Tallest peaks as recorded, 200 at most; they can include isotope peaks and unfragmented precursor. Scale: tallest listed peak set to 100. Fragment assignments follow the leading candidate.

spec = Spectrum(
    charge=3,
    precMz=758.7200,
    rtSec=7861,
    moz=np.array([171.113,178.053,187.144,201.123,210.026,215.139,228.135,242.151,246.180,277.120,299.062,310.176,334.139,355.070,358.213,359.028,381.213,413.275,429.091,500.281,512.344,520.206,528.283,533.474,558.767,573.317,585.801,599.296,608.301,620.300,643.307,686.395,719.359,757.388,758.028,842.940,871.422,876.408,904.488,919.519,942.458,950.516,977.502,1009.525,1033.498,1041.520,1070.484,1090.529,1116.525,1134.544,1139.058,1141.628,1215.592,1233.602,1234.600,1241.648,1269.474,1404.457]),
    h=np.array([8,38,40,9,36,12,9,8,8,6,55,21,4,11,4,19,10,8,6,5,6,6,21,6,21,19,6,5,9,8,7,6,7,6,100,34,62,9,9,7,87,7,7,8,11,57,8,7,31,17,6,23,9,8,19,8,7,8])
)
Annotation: 310.176 is y(2) +YK, 381.213 is y(3) +A, 528.283 is y(4) +F, 643.307 is y(5) +D, 871.422 is y(7) +LD, 942.458 is y(8) +A, 1041.520 is y(9) +V, 1241.648 is y(11) +TV, 1033.498 is b(11), 1134.544 is b(12) +T, 1233.602 is b(13) +V, 842.940 is y(15)-H2O^2+, 1116.525 is b(12)-H2O, 558.767 is b(12)-H2O^2+, 1215.592 is b(13)-H2O, 608.301 is b(13)-H2O^2+, 171.113 is LG internal, 201.123 is SL internal, 228.135 is LGG internal, 277.120 is FE internal, 334.139 is DFA internal
Suggested sequence: GAEGSLGGKFETVVALDDFAYK
Match probability: 90%
Mods: none
Elemental formula: C103H156N24O34
Precursor error: +7.3 ppm
Matched intensity: 45%
Bonds covered: 9 of 21
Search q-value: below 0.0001
Taxon: Caenorhabditis elegans
Order not shown by the fragments: G1-E11, L16-D17, Y21-K22

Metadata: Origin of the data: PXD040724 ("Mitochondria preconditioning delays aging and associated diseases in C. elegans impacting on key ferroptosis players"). Organism: Caenorhabditis elegans. Experimental condition: material: whole worms; extract: tryptic digest of worm lysate. Protein cleavage by trypsin. Instrument used: Q Exactive.